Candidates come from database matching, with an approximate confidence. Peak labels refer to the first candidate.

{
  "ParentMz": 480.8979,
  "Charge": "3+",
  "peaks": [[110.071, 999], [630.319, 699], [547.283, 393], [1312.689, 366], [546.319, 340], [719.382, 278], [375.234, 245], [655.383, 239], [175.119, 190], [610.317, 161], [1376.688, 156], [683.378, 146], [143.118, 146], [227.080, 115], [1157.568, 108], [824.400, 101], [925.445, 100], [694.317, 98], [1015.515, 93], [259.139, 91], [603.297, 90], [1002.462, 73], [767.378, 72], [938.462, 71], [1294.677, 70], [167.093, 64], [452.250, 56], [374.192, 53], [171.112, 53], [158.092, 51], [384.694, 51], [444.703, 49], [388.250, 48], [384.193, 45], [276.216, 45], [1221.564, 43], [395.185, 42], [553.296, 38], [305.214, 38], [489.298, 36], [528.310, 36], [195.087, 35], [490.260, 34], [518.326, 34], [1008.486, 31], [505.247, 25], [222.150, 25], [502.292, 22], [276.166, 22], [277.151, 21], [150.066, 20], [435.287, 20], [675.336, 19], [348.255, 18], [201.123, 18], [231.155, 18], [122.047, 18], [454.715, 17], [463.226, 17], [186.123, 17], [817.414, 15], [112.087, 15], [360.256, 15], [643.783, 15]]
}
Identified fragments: 175.12 (y1 +R), 276.17 (y2 +T), 375.23 (y3 +V), 490.26 (y4 +D), 547.28 (y5 +G), 694.32 (y6 +M[+15.9949]), 444.70 (y8²⁺ +GH), 452.25 (b1 +[+304.2071]-M[+15.9949]), 553.30 (b2 +T), 610.32 (b3 +G), 374.19 (b4²⁺ +H), 158.09 (y1-NH3), 259.14 (y2-NH3), 630.32 (y6-CH4SO), 767.38 (y7-CH4SO), 824.40 (y8-CH4SO), 925.45 (y9-CH4SO), 489.30 (b2-CH4SO), 546.32 (b3-CH4SO), 683.38 (b4-CH4SO), 1002.46 (b7-CH4SO), 110.07 (immonium H), 112.09 (immonium R-NH3), 305.21 (whole tag)
Match: [+304.2071]-M[+15.9949]TGHM[+15.9949]GDVTR (confidence 0.90)
Chemical formula: C51[13C]7H98N16[15N]2O20S2 | Theoretical neutral mass: 1439.6822 Da | Stretches of unproven order: none

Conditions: Enzyme used for proteolysis: trypsin. MS/MS acquired on Orbitrap Exploris 480. Where isotope peaks gave a fragment's charge, it was converted to its singly charged m/z.